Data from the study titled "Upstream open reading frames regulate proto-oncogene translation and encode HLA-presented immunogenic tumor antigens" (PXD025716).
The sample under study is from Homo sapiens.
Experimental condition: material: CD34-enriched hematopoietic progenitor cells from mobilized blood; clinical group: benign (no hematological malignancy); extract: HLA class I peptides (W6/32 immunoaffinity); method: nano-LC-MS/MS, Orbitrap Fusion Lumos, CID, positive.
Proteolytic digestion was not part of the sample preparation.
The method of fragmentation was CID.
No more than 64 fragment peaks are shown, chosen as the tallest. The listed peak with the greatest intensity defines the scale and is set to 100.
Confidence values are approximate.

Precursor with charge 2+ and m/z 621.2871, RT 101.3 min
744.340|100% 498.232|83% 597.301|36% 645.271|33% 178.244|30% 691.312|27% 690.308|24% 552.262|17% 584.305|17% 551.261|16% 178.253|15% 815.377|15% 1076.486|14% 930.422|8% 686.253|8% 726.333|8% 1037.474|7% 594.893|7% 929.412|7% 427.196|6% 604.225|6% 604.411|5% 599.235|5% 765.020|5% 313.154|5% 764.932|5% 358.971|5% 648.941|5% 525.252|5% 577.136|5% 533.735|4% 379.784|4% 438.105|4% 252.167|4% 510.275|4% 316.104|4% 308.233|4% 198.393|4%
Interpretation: SEAEDLVANFF
Confidence: 99%
Elemental formula: C56H80N12O20; Calculated monoisotopic mass: 1240.5612 Da; Mass error: -1.2 ppm; Share of listed intensity explained: 55%; Backbone bonds with an ion: 5 of 10; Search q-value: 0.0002; Protein match: Proteasome activator complex subunit 3 (PSME3, P61289); Protein positions: 24-34; Species: Homo sapiens
Fragment matches: y2 at 313.154, y3 at 427.196, y4 at 498.232, y5 at 597.301, b6 at 645.271, b7-H2O at 726.333, b7 at 744.340, b8 at 815.377, b9 at 929.412, b10 at 1076.486